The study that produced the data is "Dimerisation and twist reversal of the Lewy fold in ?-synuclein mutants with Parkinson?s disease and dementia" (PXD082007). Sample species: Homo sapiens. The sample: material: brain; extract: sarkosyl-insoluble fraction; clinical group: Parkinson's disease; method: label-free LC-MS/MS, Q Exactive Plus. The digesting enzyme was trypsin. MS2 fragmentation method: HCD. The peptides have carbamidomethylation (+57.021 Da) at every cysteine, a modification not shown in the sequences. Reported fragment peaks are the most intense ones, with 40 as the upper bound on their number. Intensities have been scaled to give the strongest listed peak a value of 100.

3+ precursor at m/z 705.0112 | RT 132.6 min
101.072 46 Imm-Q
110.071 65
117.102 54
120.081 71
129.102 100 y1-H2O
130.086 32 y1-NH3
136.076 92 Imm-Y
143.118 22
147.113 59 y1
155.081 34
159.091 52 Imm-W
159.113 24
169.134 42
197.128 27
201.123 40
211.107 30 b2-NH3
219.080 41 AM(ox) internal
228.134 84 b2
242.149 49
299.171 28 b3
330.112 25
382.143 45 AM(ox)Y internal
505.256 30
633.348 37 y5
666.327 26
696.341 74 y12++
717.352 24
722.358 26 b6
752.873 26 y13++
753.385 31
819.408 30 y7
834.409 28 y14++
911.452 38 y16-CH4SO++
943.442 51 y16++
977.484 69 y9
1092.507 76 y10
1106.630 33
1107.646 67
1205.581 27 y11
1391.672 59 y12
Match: VQAM(ox)YIWIDGTGEGLRCK, probability 0.99
Formula: C92H145N25O28S2; Explained intensity: 63%; Backbone bonds with an ion: 11 of 17; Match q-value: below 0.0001; Protein: Glutamine synthetase (GLUL, P15104); Protein positions: 26-43; Measured neutral mass: 2112.012 Da